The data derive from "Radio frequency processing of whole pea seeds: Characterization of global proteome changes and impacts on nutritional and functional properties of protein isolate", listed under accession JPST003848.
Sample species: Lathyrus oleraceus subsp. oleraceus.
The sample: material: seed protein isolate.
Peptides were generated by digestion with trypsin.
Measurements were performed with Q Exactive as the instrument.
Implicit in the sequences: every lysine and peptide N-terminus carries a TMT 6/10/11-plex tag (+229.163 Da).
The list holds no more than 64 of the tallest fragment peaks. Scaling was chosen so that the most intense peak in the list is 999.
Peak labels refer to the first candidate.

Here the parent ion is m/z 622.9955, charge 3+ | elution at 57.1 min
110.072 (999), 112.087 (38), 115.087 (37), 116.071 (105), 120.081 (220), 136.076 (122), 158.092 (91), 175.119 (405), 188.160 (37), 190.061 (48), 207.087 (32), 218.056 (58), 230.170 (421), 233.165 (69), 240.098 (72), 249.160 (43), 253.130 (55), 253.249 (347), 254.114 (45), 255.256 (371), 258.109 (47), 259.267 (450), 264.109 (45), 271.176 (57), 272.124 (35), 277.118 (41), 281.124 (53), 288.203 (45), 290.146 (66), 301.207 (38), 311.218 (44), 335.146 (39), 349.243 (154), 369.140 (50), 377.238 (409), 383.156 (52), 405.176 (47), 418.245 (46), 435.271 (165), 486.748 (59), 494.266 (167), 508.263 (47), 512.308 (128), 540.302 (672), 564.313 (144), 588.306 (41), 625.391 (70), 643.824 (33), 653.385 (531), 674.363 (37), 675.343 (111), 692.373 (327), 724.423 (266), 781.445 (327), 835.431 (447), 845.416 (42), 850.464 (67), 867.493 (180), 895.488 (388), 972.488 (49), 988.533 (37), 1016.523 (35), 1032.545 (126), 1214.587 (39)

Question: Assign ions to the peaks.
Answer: 175.12 = y1 | 288.20 = y2 | 435.27 = y3 | 564.31 = y4 | 692.37 = y5 | 835.43 = y6 | 972.49 = y7 | 486.75 = y7++ | 1214.59 = y10 | 377.24 = b1 | 540.30 = b2 | 653.39 = b3 | 724.42 = b4 | 781.45 = b5 | 895.49 = b6 | 1032.55 = b7 | 588.31 = b8++ | 158.09 = y1-NH3 | 271.18 = y2-NH3 | 418.25 = y3-NH3 | 674.36 = y5-H2O | 675.34 = y5-NH3 | 508.26 = b7-NH3++ | 643.82 = b9-NH3++ | 349.24 = a1 | 512.31 = a2 | 625.39 = a3 | 867.49 = a6 | 240.10 = int QE-H2O | 253.13 = int HE(me)-CO | 254.11 = int E(me)Q-H2O | 258.11 = int QE | 272.12 = int E(me)Q | 277.12 = int EF | 281.12 = int HE(me) | 405.18 = int QEF | 110.07 = imm(H) | 112.09 = imm(R-NH3) | 120.08 = imm(F) | 136.08 = imm(Y) | 230.17 = intact tag

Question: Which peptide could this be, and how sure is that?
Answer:
* FYLAGNHE(me)QEFLR (0.90)

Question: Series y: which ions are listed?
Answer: y1, y2, y3, y4, y5, y6, y7 and y10.

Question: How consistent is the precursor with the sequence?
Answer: We calculate m/z 622.9949, so the error is +1.0 ppm.

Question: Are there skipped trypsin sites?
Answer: None.

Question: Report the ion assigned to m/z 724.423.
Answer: m/z 724.423 is assigned as b4, that is, the first 4 residues (FYLA), charge 1+.